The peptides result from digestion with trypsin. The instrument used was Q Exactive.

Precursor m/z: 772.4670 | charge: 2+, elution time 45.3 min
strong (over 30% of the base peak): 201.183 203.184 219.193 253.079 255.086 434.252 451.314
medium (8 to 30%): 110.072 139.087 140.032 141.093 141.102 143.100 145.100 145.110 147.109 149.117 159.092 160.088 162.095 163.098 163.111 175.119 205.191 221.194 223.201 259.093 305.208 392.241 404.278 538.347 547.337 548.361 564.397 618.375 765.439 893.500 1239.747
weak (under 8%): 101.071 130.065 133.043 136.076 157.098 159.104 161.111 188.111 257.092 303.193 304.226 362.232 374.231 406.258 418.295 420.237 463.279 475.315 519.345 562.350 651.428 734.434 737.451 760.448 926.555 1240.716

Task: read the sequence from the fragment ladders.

The precursor at m/z 772.4670 with charge 2+ has a neutral mass of 1542.919 Da.

y series, C-terminal residue first, counted from water plus a proton (19.018):
y1 451.314: +432.296 = K(+304.21)
y2 538.347: +87.033 = S
y3 651.428: +113.081 = L/I
y5 926.555: +275.127 = a gap, perhaps F + Q
Remainder from the last y ion to MH+: 617.37 = a gap of unknown composition

b-ion series, N-terminus onward, starting at 1.007 (a proton):
b1 434.252: +433.245 = E with the terminal +304.21
b2 547.337: +113.085 = L/I
b3 618.375: +71.038 = A
b4 765.439: +147.064 = F
b5 893.500: +128.061 = Q
MH+ - H2O - last b ion: 632.42 = a gap of unknown composition

Sequence matched: (itraq8)-ELAFQISK(itraq8) (theoretical mass 1542.923 Da). The mass differences alone cannot distinguish L from I.

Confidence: near certain, 99%
Ions assigned: 101.071 imm Q | 305.208 whole tag | 406.258 a1 | 434.252 b1 | 451.314 y1 | 519.345 a2 | 538.347 y2 | 547.337 b2 | 618.375 b3 | 651.428 y3 | 765.439 b4 | 893.500 b5 | 926.555 y5